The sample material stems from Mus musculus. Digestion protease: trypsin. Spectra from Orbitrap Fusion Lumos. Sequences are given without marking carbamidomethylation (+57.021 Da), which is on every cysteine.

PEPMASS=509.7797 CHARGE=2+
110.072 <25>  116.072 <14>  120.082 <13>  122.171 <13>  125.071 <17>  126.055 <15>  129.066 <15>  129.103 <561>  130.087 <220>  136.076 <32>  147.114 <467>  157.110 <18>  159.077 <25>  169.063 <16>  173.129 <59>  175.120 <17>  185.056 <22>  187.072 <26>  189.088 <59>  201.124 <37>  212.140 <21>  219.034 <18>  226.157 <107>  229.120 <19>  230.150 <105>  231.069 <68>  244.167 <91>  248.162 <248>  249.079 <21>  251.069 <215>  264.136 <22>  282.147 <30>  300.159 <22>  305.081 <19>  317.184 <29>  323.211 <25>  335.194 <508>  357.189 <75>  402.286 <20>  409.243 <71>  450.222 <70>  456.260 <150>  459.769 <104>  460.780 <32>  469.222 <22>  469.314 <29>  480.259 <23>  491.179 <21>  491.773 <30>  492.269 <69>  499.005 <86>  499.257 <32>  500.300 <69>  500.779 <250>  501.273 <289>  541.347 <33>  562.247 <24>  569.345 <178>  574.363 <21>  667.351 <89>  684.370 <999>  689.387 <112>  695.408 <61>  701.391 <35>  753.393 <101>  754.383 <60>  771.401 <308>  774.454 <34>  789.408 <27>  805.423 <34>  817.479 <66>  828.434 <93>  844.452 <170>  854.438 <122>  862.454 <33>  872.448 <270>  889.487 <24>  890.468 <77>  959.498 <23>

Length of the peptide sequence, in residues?
9 amino acid residues.

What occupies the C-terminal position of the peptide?
Lysine, written K.

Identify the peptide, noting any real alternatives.
RAEVLDSTK
ID confidence: 0.99

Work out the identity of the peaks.
y1+ 147.11
y2+ 248.16
y3+ 335.19
y4+ 450.22
y8+ 862.45
b3+ 357.19
b4+ 456.26
b5+ 569.35
b6+ 684.37
b7+ 771.40
b8+ 872.45
y1-H2O+ 129.10
y1-NH3+ 130.09
y2-H2O+ 230.15
y3-H2O+ 317.18
y8-H2O+ 844.45
b6-NH3+ 667.35
b7-H2O+ 753.39
b7-NH3+ 754.38
b8-H2O+ 854.44
a5+ 541.35
p-H2O++ 500.78
p-NH3++ 501.27
int ST 189.09
int EV-CO 201.12
int EV 229.12
int AEV-H2O 282.15
int AEV 300.16